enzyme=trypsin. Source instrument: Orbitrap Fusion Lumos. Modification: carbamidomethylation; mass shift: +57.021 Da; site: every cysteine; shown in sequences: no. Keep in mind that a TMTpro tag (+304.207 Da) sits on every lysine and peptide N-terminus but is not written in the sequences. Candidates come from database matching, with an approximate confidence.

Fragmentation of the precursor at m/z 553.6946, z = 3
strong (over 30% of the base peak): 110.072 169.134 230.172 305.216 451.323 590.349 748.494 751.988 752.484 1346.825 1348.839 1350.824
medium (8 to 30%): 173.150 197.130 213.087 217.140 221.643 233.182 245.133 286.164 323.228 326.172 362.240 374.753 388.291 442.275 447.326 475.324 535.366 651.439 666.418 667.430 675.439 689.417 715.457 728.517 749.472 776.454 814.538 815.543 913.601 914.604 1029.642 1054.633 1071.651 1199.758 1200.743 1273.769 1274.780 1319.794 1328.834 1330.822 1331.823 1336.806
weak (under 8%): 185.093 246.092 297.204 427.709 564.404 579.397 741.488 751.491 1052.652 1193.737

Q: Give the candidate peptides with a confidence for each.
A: GIDVSKK [0.95]

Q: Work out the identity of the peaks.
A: y1 = 451.323; y4^2 = 535.366; b1 = 362.240; b2 = 475.324; b3 = 590.349; b4 = 689.417; b5 = 776.454; a2 = 447.326; whole tag = 305.216

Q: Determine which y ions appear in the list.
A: y1 and y4.

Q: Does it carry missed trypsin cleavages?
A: missed=1; after K6.

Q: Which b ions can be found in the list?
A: b1, b2, b3, b4 and b5.

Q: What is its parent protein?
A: SH3 domain-containing kinase-binding protein 1 (Sh3kbp1, Q8R550), residues 570 to 576.